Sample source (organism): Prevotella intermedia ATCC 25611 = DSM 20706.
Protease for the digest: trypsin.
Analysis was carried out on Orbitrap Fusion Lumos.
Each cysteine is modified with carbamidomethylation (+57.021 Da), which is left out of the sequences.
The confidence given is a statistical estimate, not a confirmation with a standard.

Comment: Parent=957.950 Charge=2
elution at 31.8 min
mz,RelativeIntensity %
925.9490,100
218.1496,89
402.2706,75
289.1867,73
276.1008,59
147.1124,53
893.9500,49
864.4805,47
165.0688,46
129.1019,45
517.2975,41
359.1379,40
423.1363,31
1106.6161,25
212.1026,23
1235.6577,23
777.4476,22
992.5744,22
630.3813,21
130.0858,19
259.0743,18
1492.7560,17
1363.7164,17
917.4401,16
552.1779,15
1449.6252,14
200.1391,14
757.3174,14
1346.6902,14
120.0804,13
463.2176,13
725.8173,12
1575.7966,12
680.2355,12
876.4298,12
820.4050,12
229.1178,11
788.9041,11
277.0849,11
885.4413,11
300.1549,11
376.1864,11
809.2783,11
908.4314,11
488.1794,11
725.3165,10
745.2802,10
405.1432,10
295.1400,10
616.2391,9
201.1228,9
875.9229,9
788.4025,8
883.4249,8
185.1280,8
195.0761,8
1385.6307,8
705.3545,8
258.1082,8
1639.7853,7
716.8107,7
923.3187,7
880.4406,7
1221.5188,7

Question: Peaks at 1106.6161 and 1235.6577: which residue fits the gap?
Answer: The observed gap, 129.0416, agrees with the residue mass of glutamate (E), 129.0426.

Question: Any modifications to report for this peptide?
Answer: Yes, it carries oxidation on M1 and oxidation on M3.

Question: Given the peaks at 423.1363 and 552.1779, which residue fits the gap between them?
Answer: Observed 129.0416, residue mass 129.0426, matched to glutamate (E).

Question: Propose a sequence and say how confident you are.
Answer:
- M(+15.99)QM(+15.99)EQENKSFLDLAAK (0.99)

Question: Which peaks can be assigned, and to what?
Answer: 120.0804 -> immonium F | 129.1019 -> y1-18 | 130.0858 -> y1-17 | 147.1124 -> y1 | 185.1280 -> internal LA | 200.1391 -> y2-18 | 201.1228 -> y2-17 | 212.1026 -> b2-64 | 218.1496 -> y2 | 229.1178 -> internal LD | 258.1082 -> internal EQ | 259.0743 -> b2-17 | 276.1008 -> b2 | 277.0849 -> internal M(+15.99)E | 289.1867 -> y3 | 300.1549 -> internal DLA | 359.1379 -> b3-64 | 376.1864 -> internal FLD | 402.2706 -> y4 | 405.1432 -> internal QM(+15.99)E | 423.1363 -> b3 | 463.2176 -> internal SFLD | 488.1794 -> b4-64 | 517.2975 -> y5 | 552.1779 -> b4 | 616.2391 -> b5-64 | 630.3813 -> y6 | 680.2355 -> b5 | 745.2802 -> b6-64 | 757.3174 -> b12^2+ | 777.4476 -> y7 | 788.4025 -> y14-64^2+ | 788.9041 -> y14-64^2+ iso1 | 809.2783 -> b6 | 820.4050 -> y14^2+ | 864.4805 -> y8 | 875.9229 -> y15-17^2+ | 876.4298 -> y15-17^2+ iso1 | 923.3187 -> b7 | 925.9490 -> parent-64^2+ | 992.5744 -> y9 | 1106.6161 -> y10 | 1221.5188 -> b10-64 | 1235.6577 -> y11 | 1346.6902 -> y12-17 | 1363.7164 -> y12 | 1449.6252 -> b12-64 | 1492.7560 -> y13 | 1575.7966 -> y14-64 | 1639.7853 -> y14

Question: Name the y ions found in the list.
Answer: y1, y2, y3, y4, y5, y6, y7, y8, y9, y10, y11, y12, y13 and y14.